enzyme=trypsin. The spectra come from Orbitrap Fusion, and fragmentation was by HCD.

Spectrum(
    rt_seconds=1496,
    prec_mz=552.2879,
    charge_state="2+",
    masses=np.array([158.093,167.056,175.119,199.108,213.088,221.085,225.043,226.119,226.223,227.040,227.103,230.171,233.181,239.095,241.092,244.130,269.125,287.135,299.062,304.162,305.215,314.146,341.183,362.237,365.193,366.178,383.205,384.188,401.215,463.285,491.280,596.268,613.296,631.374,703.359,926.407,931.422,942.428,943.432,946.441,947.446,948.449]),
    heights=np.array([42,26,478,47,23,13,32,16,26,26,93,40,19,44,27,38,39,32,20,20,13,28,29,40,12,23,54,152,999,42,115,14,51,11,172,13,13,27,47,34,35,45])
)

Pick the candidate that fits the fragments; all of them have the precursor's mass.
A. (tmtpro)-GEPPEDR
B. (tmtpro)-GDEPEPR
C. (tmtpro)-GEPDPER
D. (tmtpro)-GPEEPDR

C, peptide (tmtpro)-GEPDPER. How many b and y ions does each candidate match? 4 for A, 4 for B, 7 for C and 2 for D.

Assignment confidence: very likely, 95%
What each peak is: [(158.093, "y1-NH3"), (175.119, "y1"), (199.108, "int EP-CO"), (213.088, "int PD"), (227.103, "int EP"), (287.135, "y2-NH3"), (304.162, "y2"), (305.215, "cleaved tag"), (362.237, "b1"), (383.205, "y3-H2O"), (384.188, "y3-NH3"), (401.215, "y3"), (463.285, "a2"), (491.280, "b2"), (596.268, "y5-NH3"), (613.296, "y5"), (703.359, "b4")]